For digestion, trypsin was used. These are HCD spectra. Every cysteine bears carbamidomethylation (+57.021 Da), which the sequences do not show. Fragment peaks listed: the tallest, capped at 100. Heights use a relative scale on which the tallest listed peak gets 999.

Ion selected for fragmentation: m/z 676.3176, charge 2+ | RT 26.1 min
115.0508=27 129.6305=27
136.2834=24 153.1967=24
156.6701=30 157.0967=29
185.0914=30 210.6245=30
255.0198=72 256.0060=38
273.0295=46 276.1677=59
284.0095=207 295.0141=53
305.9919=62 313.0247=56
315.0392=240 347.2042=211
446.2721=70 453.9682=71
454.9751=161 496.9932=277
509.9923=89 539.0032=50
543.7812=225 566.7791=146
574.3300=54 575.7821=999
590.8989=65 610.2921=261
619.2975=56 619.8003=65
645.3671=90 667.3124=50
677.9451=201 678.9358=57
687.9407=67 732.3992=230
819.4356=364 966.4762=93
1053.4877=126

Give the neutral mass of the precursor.
1350.621 Da, obtained as 2 × (m/z − 1.00728).

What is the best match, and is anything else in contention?
1) GGSPSM[Oxidation]SSAQVATR	99%

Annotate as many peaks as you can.
- 276.1677: y2
- 347.2042: y3
- 446.2721: y4
- 574.3300: y5
- 645.3671: y6
- 732.3992: y7
- 819.4356: y8
- 966.4762: y9
- 1053.4877: y10
- 575.7821: y11++
- 619.2975: y12++
- 115.0508: b2
- 543.7812: y11-CH4SO++
- 566.7791: y11-H2O++
- 610.2921: y12-H2O++
- 667.3124: precursor-H2O++
- 157.0967: internal SP-CO
- 185.0914: internal SP
- 619.8003: y12++ M+1

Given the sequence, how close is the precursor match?
The error is +0.6 ppm, given a calculated m/z of 676.3172.

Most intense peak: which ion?
At m/z 575.7821 the ion is y11++, which denotes the last 11 residues (PSMSSAQVATR), charge 2+.

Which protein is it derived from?
Coiled-coil domain-containing protein 116 (CCDC116, Q8IYX3), residues 384 to 397.